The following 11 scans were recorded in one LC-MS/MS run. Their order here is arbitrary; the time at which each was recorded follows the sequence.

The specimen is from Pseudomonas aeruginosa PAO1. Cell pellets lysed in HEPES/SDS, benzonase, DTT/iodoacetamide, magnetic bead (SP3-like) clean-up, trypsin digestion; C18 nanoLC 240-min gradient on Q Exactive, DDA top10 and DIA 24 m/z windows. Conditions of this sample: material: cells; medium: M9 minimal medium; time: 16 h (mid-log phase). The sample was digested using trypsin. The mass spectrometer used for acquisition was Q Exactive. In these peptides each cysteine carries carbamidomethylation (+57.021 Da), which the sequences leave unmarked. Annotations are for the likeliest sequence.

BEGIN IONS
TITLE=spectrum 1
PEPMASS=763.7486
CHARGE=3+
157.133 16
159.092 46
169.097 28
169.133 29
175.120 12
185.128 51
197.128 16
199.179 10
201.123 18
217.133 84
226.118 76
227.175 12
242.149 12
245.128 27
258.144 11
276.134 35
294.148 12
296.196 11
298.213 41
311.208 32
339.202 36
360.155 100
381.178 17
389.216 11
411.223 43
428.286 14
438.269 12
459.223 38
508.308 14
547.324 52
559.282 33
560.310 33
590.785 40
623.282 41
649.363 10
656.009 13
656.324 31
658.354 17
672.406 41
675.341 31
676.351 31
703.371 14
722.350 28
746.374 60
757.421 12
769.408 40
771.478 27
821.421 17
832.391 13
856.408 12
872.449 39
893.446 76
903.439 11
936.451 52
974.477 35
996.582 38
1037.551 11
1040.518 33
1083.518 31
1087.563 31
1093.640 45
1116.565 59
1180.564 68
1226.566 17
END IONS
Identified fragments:
294.148 y2+ +M(+15.99)K
381.178 y3+ +S
623.282 y5+ +NQ
722.350 y6+ +V
821.421 y7+ +V
936.451 y8+ +D
1083.518 y9+ +F
1180.564 y10+ +P
590.785 y10++
185.128 b2+ +AL
298.213 b3+ +L
672.406 b6+ +FQV
771.478 b7+ +V
996.582 b10+ +PAG
559.282 y5-CH4SO+
658.354 y6-CH4SO+
757.421 y7-CH4SO+
872.449 y8-CH4SO+
1116.565 y10-CH4SO+
157.133 a2+
226.118 int PAG
242.149 int AGL
296.196 int VVP
339.202 int PAGL
360.155 int PFD
389.216 int LFQ
459.223 int PFDV
Top candidate: ALLFQVVPAGLPFDVVNQSM(+15.99)K
Confidence in the match: 99%
Elution time: 195.1 minutes

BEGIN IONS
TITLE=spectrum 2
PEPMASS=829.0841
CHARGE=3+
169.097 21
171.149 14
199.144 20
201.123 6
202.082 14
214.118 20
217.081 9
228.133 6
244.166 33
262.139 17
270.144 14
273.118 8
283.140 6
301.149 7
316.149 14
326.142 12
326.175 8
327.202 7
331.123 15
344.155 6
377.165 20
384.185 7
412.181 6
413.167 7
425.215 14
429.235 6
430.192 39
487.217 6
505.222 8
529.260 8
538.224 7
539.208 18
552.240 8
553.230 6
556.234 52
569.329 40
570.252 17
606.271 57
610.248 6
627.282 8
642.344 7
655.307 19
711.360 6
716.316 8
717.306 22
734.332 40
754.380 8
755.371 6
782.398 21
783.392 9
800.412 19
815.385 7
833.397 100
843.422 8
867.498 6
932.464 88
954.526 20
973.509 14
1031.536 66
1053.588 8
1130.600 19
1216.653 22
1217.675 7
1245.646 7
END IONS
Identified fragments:
262.139 y2+ +DK
377.165 y3+ +D
505.222 y4+ +Q
606.271 y5+ +T
734.332 y6+ +Q
833.397 y7+ +V
932.464 y8+ +V
1031.536 y9+ +V
1130.600 y10+ +V
843.422 y16++
214.118 b2+ +VN
301.149 b3+ +S
430.192 b4+ +E
529.260 b5+ +V
642.344 b6+ +L
800.412 b8+ +SA
487.217 y4-H2O+
716.316 y6-H2O+
717.306 y6-NH3+
815.385 y7-H2O+
283.140 b3-H2O+
412.181 b4-H2O+
413.167 b4-NH3+
711.360 b7-H2O+
782.398 b8-H2O+
783.392 b8-NH3+
169.097 int AP
171.149 int VV-CO
199.144 int VV
201.123 int LS
202.082 int NS
217.081 int SE
228.133 int VQ
270.144 int PAT
273.118 int TNG
316.149 int SEV
327.202 int VVQ
331.123 int NSE
384.185 int PATN
429.235 int SEVL
556.234 int PATNGD
Top candidate: VNSEVLSAPATNGDVVVVQTQDDK
Confidence in the match: 99%
Probably co-isolated: AGNTVYVSGQIPLDPK (2+, m/z 829.94): y2+ 244.166, b4+ 344.155, y5+ 569.329, y9+ 954.526, y10+ 1053.588, y11+ 1216.653
Elution time: 110.0 minutes

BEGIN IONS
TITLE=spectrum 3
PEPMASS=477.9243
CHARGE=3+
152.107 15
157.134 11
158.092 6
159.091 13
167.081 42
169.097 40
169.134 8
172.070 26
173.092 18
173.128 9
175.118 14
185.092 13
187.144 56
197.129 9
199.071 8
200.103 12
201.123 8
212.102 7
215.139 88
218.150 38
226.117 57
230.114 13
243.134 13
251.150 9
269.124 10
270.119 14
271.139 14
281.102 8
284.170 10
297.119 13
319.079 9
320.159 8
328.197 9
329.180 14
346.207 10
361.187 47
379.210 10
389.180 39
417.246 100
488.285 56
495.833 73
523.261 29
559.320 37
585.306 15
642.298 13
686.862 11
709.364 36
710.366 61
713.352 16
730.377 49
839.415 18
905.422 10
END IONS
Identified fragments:
218.150 y2+ +AK
346.207 y3+ +Q
417.246 y4+ +A
488.285 y5+ +A
559.320 y6+ +A
730.377 y8+ +GN
215.139 b2+ +LT
201.123 y2-NH3+
328.197 y3-H2O+
329.180 y3-NH3+
713.352 y8-NH3+
197.129 b2-H2O+
585.306 b6-H2O+
187.144 a2+
226.117 int PAG
271.139 int VGN
320.159 int GYV
389.180 int PAGY
Top candidate: LTPAGYVGNAAAQAK
Confidence in the match: 99%
Elution time: 88.4 minutes

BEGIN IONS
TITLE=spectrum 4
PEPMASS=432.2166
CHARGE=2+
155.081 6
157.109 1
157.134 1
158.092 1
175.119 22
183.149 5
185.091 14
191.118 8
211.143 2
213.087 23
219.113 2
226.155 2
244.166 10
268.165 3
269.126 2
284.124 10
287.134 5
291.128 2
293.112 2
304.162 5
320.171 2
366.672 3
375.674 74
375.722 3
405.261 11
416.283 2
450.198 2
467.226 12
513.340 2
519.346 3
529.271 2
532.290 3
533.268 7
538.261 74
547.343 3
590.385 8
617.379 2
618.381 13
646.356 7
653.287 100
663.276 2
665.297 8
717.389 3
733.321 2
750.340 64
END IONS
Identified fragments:
175.119 y1+ +R
304.162 y2+ +E
467.226 y3+ +Y
538.261 y4+ +A
653.287 y5+ +D
750.340 y6+ +P
375.674 y6++
211.143 b2+ +IP
157.109 y1-H2O+
158.092 y1-NH3+
287.134 y2-NH3+
450.198 y3-NH3+
733.321 y6-NH3+
366.672 y6-H2O++
183.149 a2+
185.091 int PD-CO
213.087 int PD
284.124 int PDA
293.112 int YE
Top candidate: IPDAYER
Confidence in the match: 99%
Elution time: 42.2 minutes

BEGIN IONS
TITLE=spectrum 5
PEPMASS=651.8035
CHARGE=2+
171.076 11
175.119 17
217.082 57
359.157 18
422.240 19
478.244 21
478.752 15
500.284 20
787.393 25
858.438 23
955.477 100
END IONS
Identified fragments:
175.119 y1+ +R
500.284 y4+ +EPV
787.393 y7+ +TAD
858.438 y8+ +A
955.477 y9+ +P
478.244 y9++
217.082 b2+ +TD
359.157 int ATAD
Top candidate: TDMPATADEPVR
Confidence in the match: 99%
Elution time: 58.2 minutes

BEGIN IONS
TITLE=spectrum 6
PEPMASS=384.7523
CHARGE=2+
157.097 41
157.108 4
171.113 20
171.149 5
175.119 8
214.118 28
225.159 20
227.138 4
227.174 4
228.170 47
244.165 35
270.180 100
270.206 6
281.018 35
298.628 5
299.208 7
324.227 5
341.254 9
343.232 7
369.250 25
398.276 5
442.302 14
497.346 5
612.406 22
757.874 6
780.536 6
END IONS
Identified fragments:
244.165 y2+ +KP
343.232 y3+ +V
442.302 y4+ +V
612.406 y6+ +GL
157.097 b2+ +GV
214.118 b3+ +G
227.138 y2-NH3+
270.180 int VGL
369.250 int VGLV
Top candidate: GVGLVVKP
Confidence in the match: 99%
Elution time: 79.4 minutes

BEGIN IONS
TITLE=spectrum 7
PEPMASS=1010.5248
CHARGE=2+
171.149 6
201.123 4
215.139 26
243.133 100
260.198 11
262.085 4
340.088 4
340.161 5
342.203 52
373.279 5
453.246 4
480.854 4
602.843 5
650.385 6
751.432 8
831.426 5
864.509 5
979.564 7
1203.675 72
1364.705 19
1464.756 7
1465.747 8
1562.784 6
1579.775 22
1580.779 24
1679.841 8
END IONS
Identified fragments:
260.198 y2+ +LK
373.279 y3+ +L
650.385 y5+ +NY
751.432 y6+ +T
864.509 y7+ +L
1203.675 y10+ +PQN
1464.756 y12+ +TC
1579.775 y13+ +D
243.133 b2+ +LE
342.203 b3+ +V
831.426 y14-NH3++
215.139 a2+
262.085 int TC
340.161 int PQN
453.246 int PQNL
1465.747 y12+ M+1
1580.779 y13+ M+1
Top candidate: LEVVDTCPQNLTNYLLK
Confidence in the match: 99%
Elution time: 168.0 minutes

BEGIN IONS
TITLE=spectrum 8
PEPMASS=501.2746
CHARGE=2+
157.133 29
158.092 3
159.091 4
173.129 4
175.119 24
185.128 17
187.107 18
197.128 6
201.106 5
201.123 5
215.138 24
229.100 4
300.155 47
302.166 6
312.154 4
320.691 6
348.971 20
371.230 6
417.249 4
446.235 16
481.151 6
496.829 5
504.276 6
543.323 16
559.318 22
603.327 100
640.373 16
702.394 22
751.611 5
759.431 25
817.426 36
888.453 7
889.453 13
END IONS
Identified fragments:
175.119 y1+ +R
603.327 y5+
302.166 y5++
702.394 y6+ +V
817.426 y7+ +D
888.453 y8+ +A
185.128 b2+ +LA
300.155 b3+ +D
158.092 y1-NH3+
157.133 a2+
173.129 int LS-CO
197.128 int VP
201.106 int PM-CO
201.123 int LS
229.100 int PM
312.154 int DVP
Top candidate: LADVPMLSR
Confidence in the match: 99%
Elution time: 104.1 minutes

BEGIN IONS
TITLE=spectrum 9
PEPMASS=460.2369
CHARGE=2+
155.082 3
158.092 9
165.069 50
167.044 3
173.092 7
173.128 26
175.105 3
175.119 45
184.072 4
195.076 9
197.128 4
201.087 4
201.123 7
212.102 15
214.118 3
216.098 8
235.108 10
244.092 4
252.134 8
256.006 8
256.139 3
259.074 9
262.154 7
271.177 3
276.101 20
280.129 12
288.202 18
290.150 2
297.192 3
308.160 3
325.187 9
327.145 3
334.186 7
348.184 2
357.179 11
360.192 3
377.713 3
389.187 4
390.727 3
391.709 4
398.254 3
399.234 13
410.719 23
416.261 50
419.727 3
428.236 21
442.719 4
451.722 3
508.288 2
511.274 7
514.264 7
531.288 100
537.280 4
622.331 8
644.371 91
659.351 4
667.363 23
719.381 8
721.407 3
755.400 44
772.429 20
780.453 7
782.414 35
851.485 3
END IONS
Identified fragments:
175.119 y1+ +R
288.202 y2+ +I
416.261 y3+ +Q
531.288 y4+ +D
644.371 y5+ +L
772.429 y6+ +Q
276.101 b2+ +M(+15.99)Q
389.187 b3+ +L
158.092 y1-NH3+
271.177 y2-NH3+
398.254 y3-H2O+
399.234 y3-NH3+
514.264 y4-NH3+
755.400 y6-NH3+
377.713 y6-H2O++
212.102 b2-CH4SO+
259.074 b2-NH3+
325.187 b3-CH4SO+
428.236 precursor-CH4SO++
451.722 precursor-NH3++
216.098 int DQ-CO
244.092 int DQ
357.179 int QLD
Top candidate: M(+15.99)QLDQIR
Confidence in the match: 99%
Elution time: 48.5 minutes

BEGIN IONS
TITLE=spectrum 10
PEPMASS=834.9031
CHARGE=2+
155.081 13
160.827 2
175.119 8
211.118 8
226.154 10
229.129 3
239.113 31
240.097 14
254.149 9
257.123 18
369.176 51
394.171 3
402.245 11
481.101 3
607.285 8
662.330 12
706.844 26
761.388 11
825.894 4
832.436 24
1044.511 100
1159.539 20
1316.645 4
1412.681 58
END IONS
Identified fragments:
175.119 y1+ +R
402.245 y4+ +GVA
662.330 y6+ +ME
832.436 y8+ +AV
1044.511 y10+ +PD
1159.539 y11+ +D
1412.681 y14+ +PGV
706.844 y14++
257.123 b2+ +QQ
239.113 b2-H2O+
240.097 b2-NH3+
394.171 b4-NH3+
607.285 b6-H2O+
229.129 a2+
825.894 precursor-H2O++
155.081 int PG
254.149 int PGV
369.176 int PGVD
Top candidate: QQPGVDPDAVMEGVAR
Confidence in the match: 99%
Elution time: 115.4 minutes

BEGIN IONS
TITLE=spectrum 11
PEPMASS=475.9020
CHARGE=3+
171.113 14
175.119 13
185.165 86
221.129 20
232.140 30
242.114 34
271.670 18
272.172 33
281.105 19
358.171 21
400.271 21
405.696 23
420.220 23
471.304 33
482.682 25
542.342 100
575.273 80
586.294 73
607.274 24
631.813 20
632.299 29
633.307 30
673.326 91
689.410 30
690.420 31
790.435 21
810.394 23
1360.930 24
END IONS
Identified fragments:
175.119 y1+ +R
232.140 y2+ +G
586.294 y5+ +PQE
673.326 y6+ +S
405.696 y7++ +H
607.274 y11++
575.273 y11-CH4SO++
185.165 a2+
Top candidate: VLANM(+15.99)AHSPQEGR
Confidence in the match: 99%
Elution time: 23.2 minutes